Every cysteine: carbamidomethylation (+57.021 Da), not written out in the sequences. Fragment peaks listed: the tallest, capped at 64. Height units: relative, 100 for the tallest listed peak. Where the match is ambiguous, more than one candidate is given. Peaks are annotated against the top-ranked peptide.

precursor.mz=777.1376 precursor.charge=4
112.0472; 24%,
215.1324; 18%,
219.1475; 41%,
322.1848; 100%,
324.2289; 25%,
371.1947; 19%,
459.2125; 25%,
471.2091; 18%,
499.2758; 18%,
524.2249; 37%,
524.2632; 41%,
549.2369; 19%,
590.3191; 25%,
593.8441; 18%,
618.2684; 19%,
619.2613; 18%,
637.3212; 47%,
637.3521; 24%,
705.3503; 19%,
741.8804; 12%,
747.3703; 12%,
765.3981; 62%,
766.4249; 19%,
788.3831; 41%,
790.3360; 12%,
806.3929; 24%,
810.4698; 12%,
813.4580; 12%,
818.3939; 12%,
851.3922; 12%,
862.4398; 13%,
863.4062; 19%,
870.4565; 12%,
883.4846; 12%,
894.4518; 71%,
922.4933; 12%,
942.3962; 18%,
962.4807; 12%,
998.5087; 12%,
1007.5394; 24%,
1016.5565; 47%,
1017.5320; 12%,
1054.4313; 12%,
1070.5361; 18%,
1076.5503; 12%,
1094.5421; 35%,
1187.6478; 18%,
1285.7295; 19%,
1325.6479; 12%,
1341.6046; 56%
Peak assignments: 322.18: y2 +FR, 637.32: y5 +ISD, 765.40: y6 +Q, 1094.54: y9 +SLE, 1341.60: y11 +SC, 590.32: b5, 705.35: b6 +D, 806.39: b7 +T, 1285.73: b12, 747.37: y6-18, 1076.55: y9-18, 851.39: y14-18^2, 788.38: b7-18, 998.51: b9-18, 219.15: a2, 324.23: internal PLI, 371.19: internal LEQ
Plausible peptides: {"FVTLEDTPLIGVTQSYSCSLEQISDFR": "90%"}
Modifications: only the fixed ones | Molecular formula: C137H213N33O47S | Mass error: +6.5 ppm | Matched intensity: 46% | Backbone bonds with an ion: 9 of 26 | Protein match: Right origin-binding protein (rob, P0ACI1) | Position in protein: 130-156 | Measured neutral mass: 3104.521 Da | Residues the ladder does not order: F1-E5, P8-V12, T13-Y16, S17-C18, S19-E21, I23-D25, F26-R27

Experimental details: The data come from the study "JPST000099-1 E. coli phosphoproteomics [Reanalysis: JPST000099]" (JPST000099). Source organism: Escherichia coli. Recorded for this sample: extract: phosphopeptide enrichment. The peptides come from proteins digested with trypsin. The mass spectrometer used for acquisition was TripleTOF 5600.